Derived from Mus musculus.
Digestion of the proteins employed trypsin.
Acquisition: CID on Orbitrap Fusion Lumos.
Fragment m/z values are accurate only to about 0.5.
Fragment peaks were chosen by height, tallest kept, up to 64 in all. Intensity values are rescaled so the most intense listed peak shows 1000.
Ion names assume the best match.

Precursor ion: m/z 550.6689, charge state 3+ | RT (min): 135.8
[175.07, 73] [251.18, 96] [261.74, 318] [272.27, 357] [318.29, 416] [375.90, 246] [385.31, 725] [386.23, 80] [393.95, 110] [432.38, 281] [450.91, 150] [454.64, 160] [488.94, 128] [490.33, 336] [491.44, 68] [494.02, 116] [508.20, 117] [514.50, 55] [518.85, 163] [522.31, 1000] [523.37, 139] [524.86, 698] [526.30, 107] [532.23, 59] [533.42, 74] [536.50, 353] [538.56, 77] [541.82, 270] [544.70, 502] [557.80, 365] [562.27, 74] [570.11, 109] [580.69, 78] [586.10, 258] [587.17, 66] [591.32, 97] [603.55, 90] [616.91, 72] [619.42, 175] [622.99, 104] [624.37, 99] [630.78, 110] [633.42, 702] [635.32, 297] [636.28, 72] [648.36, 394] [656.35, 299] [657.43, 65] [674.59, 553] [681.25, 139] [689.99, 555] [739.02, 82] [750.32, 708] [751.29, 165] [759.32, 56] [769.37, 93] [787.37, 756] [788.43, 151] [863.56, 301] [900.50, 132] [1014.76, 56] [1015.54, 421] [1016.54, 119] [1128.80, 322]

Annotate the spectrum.
y1 175.07
y2 272.27
y3 385.31
y4 522.31
y4^2 261.74
y5 635.32
y5^2 318.29
y6 750.32
y6^2 375.90
y6^3 251.18
y7 863.56
y7^2 432.38
y8^2 488.94
y9^2 532.23
y10^2 580.69
b2 490.33
b4 674.59
b5 787.37
b6 900.50
b6^2 450.91
b7 1015.54
b7^2 508.20
b8 1128.80
b9^2 633.42
b10^2 689.99
b4-H2O 656.35
b5-H2O 769.37
b9-H2O^2 624.37
parent-H2O^3 544.70
y3 isotope 386.23
b2 isotope 491.44
y4 isotope 523.37
y5 isotope 636.28
b4-H2O isotope 657.43
y6 isotope 751.29
b5 isotope 788.43
b7 isotope 1016.54

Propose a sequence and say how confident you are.
[TMT6plex]-FLPSLLDLHLPR
Confidence: very strong, 99%
Alternative assignments: nothing close

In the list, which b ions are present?
b2, b4, b5, b6, b7, b8, b9 and b10.

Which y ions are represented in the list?
y1, y2, y3, y4, y5, y6, y7, y8, y9 and y10.

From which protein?
Serpin A11 (Serpina11, Q8CIE0), residues 305 to 316.